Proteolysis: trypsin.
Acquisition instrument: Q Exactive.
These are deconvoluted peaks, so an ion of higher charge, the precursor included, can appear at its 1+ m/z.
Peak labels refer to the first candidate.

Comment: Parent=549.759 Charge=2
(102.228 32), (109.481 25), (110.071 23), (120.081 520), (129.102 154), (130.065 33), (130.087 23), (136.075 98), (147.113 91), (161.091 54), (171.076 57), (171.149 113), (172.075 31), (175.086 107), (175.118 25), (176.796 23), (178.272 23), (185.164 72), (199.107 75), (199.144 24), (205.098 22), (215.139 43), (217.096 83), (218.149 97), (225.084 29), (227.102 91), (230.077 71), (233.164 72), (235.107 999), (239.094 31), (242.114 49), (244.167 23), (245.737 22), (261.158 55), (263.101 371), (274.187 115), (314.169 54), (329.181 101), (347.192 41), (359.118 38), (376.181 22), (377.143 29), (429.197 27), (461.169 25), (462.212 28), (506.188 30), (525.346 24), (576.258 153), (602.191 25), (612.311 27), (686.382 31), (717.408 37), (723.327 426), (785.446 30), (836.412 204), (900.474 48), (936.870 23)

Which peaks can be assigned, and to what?
ion	m/z
immonium F	120.081
y1-H2O	129.102
y1-NH3	130.087
y1	147.113
y2	218.149
int. ND	230.077
int. FI-CO	233.164
a2	235.107
int. FI	261.158
b2	263.101
y3-H2O	329.181
y3	347.192
int. NDE	359.118
b3	376.181
int. FND	377.143
y4	462.212
int. FNDE	506.188
y5	576.258
y6	723.327
y7	836.412

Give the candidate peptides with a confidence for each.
{"DFIFNDEAK": "99%"}

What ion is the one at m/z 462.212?
The peak at m/z 462.212 is assigned to y4, which represents the last 4 residues (DEAK), charge 1+.

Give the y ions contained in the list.
y1, y2, y3, y4, y5, y6 and y7.